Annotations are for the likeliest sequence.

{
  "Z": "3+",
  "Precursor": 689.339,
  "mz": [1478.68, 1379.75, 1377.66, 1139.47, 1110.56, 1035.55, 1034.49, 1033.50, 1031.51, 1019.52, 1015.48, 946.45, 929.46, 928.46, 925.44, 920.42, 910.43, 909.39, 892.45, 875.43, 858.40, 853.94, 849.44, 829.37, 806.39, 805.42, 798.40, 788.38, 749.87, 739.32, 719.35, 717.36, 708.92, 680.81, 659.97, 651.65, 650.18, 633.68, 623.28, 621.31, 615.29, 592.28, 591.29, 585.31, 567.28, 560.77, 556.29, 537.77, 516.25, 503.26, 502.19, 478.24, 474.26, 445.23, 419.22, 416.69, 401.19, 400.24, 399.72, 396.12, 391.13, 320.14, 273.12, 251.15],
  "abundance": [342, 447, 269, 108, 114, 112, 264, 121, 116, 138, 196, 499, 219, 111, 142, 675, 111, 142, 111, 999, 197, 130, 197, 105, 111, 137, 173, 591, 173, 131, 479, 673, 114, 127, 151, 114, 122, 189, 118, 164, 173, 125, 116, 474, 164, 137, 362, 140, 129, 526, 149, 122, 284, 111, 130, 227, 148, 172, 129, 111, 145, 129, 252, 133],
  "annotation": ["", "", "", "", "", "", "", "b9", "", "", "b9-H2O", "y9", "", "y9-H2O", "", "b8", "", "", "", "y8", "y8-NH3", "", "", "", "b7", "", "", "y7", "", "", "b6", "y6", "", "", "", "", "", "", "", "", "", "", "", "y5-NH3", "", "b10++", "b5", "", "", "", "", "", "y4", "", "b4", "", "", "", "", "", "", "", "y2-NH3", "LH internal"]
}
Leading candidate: AAYLHYSNISASADQALDR
Estimated probability: 99%
Modifications: none; Calculated mass: 2064.9865 Da; Bond coverage: 11 of 18; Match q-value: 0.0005; Stretches of unproven order: A1-L4, D14-Q15, A16-R19

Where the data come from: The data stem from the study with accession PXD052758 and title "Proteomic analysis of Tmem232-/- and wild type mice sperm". Organism(s): Mus musculus. Digest: trypsin. Note that the instrument was timsTOF Pro. These are deconvoluted peaks, so an ion of higher charge, the precursor included, can appear at its 1+ m/z.